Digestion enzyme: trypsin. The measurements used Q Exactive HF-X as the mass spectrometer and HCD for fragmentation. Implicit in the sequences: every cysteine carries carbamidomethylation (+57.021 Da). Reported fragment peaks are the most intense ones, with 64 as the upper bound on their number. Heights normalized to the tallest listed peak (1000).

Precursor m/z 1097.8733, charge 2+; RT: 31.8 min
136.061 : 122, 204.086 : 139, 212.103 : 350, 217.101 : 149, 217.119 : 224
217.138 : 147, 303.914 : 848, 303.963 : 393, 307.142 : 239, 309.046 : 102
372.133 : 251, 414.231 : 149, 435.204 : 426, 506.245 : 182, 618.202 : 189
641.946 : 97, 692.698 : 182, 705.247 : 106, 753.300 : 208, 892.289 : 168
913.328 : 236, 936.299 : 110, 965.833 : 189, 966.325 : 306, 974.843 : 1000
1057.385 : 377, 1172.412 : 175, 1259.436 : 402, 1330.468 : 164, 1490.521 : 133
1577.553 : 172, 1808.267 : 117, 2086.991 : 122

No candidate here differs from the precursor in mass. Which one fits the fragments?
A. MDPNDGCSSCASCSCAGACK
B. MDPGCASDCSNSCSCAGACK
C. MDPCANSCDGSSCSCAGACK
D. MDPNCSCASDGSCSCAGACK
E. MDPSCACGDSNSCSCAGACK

D.

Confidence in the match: near certain, 99%
Ion assignments: 212.103: internal PN; 307.142: y2; 372.133: internal PNC; 435.204: y4; 506.245: y5; 618.202: b5; 753.300: y7; 913.328: y8; 936.299: b8; 965.833: y18-18^2; 966.325: y18-17^2; 974.843: y18^2; 1057.385: y10; 1172.412: y11; 1259.436: y12; 1330.468: y13; 1490.521: y14; 1577.553: y15